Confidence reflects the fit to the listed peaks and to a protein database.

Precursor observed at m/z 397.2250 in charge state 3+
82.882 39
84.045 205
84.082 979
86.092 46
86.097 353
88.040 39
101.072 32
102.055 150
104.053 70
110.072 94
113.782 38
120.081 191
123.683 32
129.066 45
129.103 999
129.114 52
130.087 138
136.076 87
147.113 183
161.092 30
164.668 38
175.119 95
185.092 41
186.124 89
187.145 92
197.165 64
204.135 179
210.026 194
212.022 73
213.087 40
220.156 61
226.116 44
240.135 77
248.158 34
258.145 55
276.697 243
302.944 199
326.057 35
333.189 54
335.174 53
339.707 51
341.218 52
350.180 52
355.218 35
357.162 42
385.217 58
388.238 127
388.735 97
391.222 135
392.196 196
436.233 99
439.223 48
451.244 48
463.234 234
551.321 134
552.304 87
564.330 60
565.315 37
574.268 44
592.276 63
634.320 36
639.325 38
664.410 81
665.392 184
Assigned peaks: 147.113 is y1+, 204.135 is y2+, 335.174 is y3+, 392.196 is y4+, 463.234 is y5+, 592.276 is y6+, 258.145 is b2+, 129.103 is y1-H2O+, 130.087 is y1-NH3+, 186.124 is y2-H2O+, 574.268 is y6-H2O+, 240.135 is b2-H2O+, 355.218 is b6-H2O++, 102.055 is a1+, 391.222 is precursor-H2O+++, 84.045 is E-H2O immonium, 84.082 is K-NH3 immonium, 86.097 is L/I immonium, 104.053 is M immonium
Putative peptide: EKKVLEAGMGK
Confidence: 99%
Competing matches: none found
Formula: C51H92N14O16S | Bond coverage: 7 of 10 | Order not fixed by the main ion series: E1-K2, K3-L5

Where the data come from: Source organism: Homo sapiens. Sample details: strain: HEK293; material: cells; extract: FLAG immunoprecipitation. Protein digestion was performed with trypsin. Instrument used: Q Exactive HF. Fragmentation used: HCD.